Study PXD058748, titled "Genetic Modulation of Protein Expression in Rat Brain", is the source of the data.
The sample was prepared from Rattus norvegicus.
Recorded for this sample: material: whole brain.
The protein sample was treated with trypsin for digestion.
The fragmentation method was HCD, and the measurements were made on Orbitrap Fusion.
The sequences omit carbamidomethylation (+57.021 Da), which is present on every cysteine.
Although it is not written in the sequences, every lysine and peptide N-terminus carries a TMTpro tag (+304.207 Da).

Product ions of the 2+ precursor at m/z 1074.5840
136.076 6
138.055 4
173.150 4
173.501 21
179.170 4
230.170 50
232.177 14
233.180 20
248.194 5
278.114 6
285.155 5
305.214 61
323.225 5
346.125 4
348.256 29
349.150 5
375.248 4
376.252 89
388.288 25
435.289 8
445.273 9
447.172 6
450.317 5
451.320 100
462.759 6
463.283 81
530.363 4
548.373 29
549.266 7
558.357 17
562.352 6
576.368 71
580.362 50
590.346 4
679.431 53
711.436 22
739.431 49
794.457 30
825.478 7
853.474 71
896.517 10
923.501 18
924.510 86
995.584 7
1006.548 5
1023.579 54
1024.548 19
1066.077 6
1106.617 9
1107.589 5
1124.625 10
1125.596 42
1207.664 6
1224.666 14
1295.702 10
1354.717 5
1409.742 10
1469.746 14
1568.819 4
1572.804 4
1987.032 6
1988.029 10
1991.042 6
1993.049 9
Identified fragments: 451.320 = y1; 580.362 = y2; 679.431 = y3; 794.457 = y4; 923.501 = y5; 1024.548 = y6; 1125.596 = y7; 1224.666 = y8; 1295.702 = y9; 1409.742 = y10; 1572.804 = y11; 376.252 = b1; 463.283 = b2; 576.368 = b3; 739.431 = b4; 853.474 = b5; 924.510 = b6; 1023.579 = b7; 1124.625 = b8; 1354.717 = b10; 1469.746 = b11; 1568.819 = b12; 562.352 = y2-18; 445.273 = b2-18; 558.357 = b3-18; 1006.548 = b7-17; 1106.617 = b8-18; 1207.664 = b9-18; 348.256 = a1; 435.289 = a2; 548.373 = a3; 711.436 = a4; 825.478 = a5; 896.517 = a6; 995.584 = a7; 1066.077 = precursor-17^2; 278.114 = internal YN; 285.155 = internal NAV; 346.125 = internal TED; 349.150 = internal YNA; 447.172 = internal TTED; 136.076 = immonium Y; 305.214 = intact tag
Leading candidate: ASLYNAVTTEDVEK, 99%
Modified residues: only the fixed ones
Cleavages seen: 13 of 13
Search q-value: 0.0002
Stretches of unproven order: none